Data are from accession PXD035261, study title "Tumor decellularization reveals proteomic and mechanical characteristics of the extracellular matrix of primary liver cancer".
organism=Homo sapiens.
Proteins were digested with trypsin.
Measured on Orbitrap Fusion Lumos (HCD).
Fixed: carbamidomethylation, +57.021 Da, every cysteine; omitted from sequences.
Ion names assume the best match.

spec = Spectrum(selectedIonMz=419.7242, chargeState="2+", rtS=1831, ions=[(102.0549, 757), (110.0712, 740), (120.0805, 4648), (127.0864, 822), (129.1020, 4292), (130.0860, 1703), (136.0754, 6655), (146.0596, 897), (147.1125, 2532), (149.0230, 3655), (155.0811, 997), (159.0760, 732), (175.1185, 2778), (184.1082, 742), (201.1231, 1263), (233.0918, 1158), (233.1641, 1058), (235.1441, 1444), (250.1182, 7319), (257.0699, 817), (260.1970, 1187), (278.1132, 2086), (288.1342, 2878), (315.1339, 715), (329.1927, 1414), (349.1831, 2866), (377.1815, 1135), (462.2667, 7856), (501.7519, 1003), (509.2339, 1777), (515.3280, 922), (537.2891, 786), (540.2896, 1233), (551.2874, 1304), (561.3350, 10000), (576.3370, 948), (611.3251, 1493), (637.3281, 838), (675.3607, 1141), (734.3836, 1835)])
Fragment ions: 561.3350 -> y5, 462.2667 -> y4, 250.1182 -> a2, 136.0754 -> imm(Y), 349.1831 -> y3, 175.1185 -> y1, 278.1132 -> b2, 201.1231 -> int IS, 377.1815 -> b3
Proposed peptide: NYVISSR (0.85)
Monoisotopic mass: 837.4345 Da | Precursor error: -0.7 ppm | Observed mass: 837.434 Da | Peptide ends: one end was not made by the enzyme | Residues the ladder does not order: N1-Y2